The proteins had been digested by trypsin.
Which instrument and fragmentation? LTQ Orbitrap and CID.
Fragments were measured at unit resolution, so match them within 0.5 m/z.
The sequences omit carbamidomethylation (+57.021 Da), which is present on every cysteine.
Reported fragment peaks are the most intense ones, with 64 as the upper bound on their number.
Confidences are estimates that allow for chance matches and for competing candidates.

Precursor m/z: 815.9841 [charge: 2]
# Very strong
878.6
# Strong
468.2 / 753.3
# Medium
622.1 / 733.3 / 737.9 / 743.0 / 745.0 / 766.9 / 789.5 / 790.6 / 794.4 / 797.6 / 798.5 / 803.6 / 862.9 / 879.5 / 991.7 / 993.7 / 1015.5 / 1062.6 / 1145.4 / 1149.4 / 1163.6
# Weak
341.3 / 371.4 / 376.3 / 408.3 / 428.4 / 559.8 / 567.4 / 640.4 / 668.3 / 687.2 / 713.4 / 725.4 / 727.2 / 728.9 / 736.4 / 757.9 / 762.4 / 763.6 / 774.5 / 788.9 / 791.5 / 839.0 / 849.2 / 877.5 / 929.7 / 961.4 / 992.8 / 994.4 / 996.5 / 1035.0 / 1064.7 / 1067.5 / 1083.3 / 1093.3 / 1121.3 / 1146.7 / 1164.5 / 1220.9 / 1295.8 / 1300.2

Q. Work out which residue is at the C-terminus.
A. Arginine, written R.

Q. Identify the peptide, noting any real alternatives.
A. GVPDISALPLTVPPVR
Conf.: secure, 99%

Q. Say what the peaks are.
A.
| m/z | ion |
|---|---|
| 468.2 | y4 |
| 567.4 | y5 |
| 622.1 | b7-H2O |
| 640.4 | b7 |
| 668.3 | y6 |
| 725.4 | a8 |
| 737.9 | y14++ |
| 753.3 | b8 |
| 878.6 | y8 |
| 879.5 | y8 isotope |
| 991.7 | y9 |
| 992.8 | y9 isotope |
| 1062.6 | y10 |
| 1064.7 | b11 |
| 1145.4 | b12-H2O |
| 1163.6 | b12 |
| 1164.5 | b12 isotope |

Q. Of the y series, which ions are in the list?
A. y4, y5, y6, y8, y9, y10 and y14.

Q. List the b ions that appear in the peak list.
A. b7, b8, b11 and b12.

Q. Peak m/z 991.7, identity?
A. m/z 991.7: y9, the last 9 residues (LPLTVPPVR), charge 1+.